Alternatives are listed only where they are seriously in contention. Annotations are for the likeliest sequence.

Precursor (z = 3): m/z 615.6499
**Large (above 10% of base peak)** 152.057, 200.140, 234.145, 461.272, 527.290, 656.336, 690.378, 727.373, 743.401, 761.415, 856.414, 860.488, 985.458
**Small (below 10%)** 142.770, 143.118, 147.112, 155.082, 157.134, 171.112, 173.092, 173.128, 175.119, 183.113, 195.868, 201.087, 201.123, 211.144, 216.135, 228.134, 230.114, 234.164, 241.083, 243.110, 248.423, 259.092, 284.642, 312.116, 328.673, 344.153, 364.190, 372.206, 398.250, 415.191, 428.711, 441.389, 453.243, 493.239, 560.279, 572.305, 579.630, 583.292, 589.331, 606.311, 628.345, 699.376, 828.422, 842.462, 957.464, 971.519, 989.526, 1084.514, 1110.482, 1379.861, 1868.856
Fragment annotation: 147.112 [y1 +K]; 234.145 [y2 +S]; 461.272 [y4 +NL]; 589.331 [y5 +Q]; 690.378 [y6 +T]; 761.415 [y7 +A]; 860.488 [y8 +V]; 989.526 [y9 +E]; 398.250 [b3 +RQI]; 527.290 [b4 +E]; 656.336 [b5 +E]; 328.673 [b5^2]; 727.373 [b6 +A]; 364.190 [b6^2]; 856.414 [b7 +E]; 428.711 [b7^2]; 985.458 [b8 +E]; 493.239 [b8^2]; 1084.514 [b9 +V]; 216.135 [y2-H2O]; 572.305 [y5-NH3]; 743.401 [y7-H2O]; 372.206 [y7-H2O^2]; 842.462 [y8-H2O]; 971.519 [y9-H2O]; 628.345 [a5]; 699.376 [a6]; 828.422 [a7]; 957.464 [a8]; 143.118 [int(VA-CO)]; 155.082 [int(AT-H2O)]; 171.112 [int(VA)]; 173.092 [int(AT)]; 173.128 [int(LS-CO)]; 183.113 [int(LS-H2O)]; 200.140 [int(NL-CO)]; 201.087 [int(EA)]; 201.123 [int(LS)]; 228.134 [int(NL)]; 230.114 [int(TQ)]; 241.083 [int(EE-H2O)]; 243.110 [int(QN)]; 259.092 [int(EE)]; 344.153 [int(TQN)]; 415.191 [int(ATQN)]
ID: RQIEEAEEVATQNLSK
Probability correct: 99%
Modified residues: none
Molecular formula: C76H129N23O30
Precursor error: +0.2 ppm
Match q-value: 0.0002
From protein: Myosin-1 (myo-1, P02567)
Position in protein: 1887-1902
Taxon: Caenorhabditis elegans
Precursor neutral mass: 1843.928 Da
Order taken from the database: R1-I3, N13-L14

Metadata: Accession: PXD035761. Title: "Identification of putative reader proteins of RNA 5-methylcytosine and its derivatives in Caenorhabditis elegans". Organism of origin: Caenorhabditis elegans. The sample: material: whole worm lysate, RNA bait pulldown; time: gravid adult; medium: NGM plates with E. coli HB101. The peptides result from digestion with trypsin. Instrument: Q Exactive. The software merged each recognised isotope cluster into one peak at charge 1.